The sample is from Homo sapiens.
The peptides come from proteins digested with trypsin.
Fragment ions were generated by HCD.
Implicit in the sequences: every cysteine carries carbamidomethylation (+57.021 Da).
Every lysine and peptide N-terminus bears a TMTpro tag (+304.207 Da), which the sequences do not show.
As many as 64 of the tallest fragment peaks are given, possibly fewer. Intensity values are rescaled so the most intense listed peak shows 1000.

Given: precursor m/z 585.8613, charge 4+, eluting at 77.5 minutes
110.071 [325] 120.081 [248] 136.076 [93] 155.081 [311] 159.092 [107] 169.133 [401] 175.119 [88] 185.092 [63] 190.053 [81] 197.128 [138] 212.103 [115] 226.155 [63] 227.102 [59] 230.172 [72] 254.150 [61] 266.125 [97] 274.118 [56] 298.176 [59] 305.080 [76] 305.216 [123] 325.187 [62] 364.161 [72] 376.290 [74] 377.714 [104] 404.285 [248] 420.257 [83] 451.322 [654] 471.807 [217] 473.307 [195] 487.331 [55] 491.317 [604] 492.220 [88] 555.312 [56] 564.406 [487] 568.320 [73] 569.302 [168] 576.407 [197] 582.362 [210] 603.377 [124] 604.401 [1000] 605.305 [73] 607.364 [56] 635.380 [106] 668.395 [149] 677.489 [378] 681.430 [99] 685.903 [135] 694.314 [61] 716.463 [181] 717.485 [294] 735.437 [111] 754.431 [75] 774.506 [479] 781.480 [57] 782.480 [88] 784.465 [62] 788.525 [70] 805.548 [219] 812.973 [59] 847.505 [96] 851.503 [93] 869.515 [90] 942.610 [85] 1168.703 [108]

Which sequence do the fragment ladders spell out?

Precursor record: m/z 585.8613 | charge 4+ | neutral mass 2339.416 Da.

In the y series, reading runs from the C-terminus and begins at water plus a proton (19.018):
y1 451.322: +432.304 = K(+304.21)
y2 564.406: +113.084 = L/I
y3 677.489: +113.083 = L/I
y4 805.548: +128.059 = Q
y5 942.610: +137.062 = H
y7 1168.703: +226.093 = a gap, perhaps E + P
Mass difference, last y ion to MH+: 1171.72 = a gap of unknown composition

b ladder from the N-terminus, baseline proton = 1.007:
b1 404.285: +403.278 = V with the terminal +304.21
b2 491.317: +87.032 = S
b3 604.401: +113.084 = L/I
b4 717.485: +113.084 = L/I
b5 774.506: +57.021 = G

Given the precursor mass, the b ion at 774.506 and the y ion at 1168.703 break bonds that are 398.22 apart: a gap of unknown composition

Combined: VSLLG{398.22}{226.093}HQLLK. These steps give only the mass of each gap. Mass does not tell L from I, so L stands for either.

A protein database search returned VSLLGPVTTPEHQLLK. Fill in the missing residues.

- PVTT: calculated 398.217, observed 398.22
- PE: calculated 226.095, observed 226.093
The whole peptide comes to 2339.407 Da, against 2339.416 measured.

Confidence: confident
Explained peaks:
m/z 451.32: y1
m/z 564.41: y2
m/z 677.49: y3
m/z 805.55: y4
m/z 942.61: y5
m/z 471.81: y5(2+)
m/z 1168.70: y7
m/z 635.38: y8(2+)
m/z 685.90: y9(2+)
m/z 735.44: y10(2+)
m/z 404.29: b1
m/z 491.32: b2
m/z 604.40: b3
m/z 717.49: b4
m/z 774.51: b5
m/z 788.53: y4-17
m/z 473.31: b2-18
m/z 376.29: a1
m/z 576.41: a3
m/z 155.08: internal-GP
m/z 169.13: internal-PV-28
m/z 197.13: internal-PV
m/z 227.10: internal-PE
m/z 254.15: internal-GPV
m/z 266.13: internal-HQ
m/z 298.18: internal-PVT
m/z 364.16: internal-PEH
m/z 492.22: internal-PEHQ
m/z 605.31: internal-PEHQL
m/z 110.07: Imm-H
m/z 305.22: tag ion